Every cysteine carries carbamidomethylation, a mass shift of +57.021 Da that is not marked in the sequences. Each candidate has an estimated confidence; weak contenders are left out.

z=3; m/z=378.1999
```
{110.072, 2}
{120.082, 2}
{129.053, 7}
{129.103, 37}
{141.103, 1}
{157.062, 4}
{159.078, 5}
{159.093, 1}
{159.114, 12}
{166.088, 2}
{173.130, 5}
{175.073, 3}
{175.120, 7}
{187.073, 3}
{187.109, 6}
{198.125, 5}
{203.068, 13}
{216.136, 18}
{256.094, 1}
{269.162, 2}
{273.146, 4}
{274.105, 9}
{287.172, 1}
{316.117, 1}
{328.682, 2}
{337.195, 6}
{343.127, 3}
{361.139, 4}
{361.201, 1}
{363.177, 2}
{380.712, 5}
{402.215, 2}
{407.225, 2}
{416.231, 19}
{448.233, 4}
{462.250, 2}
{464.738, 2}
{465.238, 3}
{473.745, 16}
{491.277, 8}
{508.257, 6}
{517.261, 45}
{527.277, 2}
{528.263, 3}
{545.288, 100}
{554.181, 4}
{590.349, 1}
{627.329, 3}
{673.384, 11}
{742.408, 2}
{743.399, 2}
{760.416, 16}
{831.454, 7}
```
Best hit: VSDASKPSWR
P(correct): 99%
Molecular formula: C49H77N15O16
Error: +9.3 ppm
Matched intensity: 79%
Observed mass: 1131.578 Da
Order not shown by the fragments: none
Peak assignments: 159.078 = internal AS | 159.093 = imm(W) | 159.114 = a2 | 175.073 = internal SD-CO | 175.120 = y1 | 187.073 = internal DA | 187.109 = b2 | 198.125 = internal SK-H2O | 203.068 = internal SD | 216.136 = internal SK | 256.094 = internal SDA-H2O | 269.162 = internal ASK-H2O | 273.146 = y4(2+) | 274.105 = internal SDA | 287.172 = internal ASK | 328.682 = y5-NH3(2+) | 337.195 = y5(2+) | 361.139 = internal SDAS | 361.201 = y2 | 380.712 = y6(2+) | 407.225 = y7-H2O(2+) | 416.231 = y7(2+) | 448.233 = y3 | 464.738 = y8-H2O(2+) | 473.745 = y8(2+) | 508.257 = y9-H2O(2+) | 517.261 = y9(2+) | 527.277 = y4-H2O | 528.263 = y4-NH3 | 545.288 = y4 | 673.384 = y5 | 742.408 = y6-H2O | 760.416 = y6 | 831.454 = y7

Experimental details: Species: Homo sapiens. Fragmentation was carried out by HCD.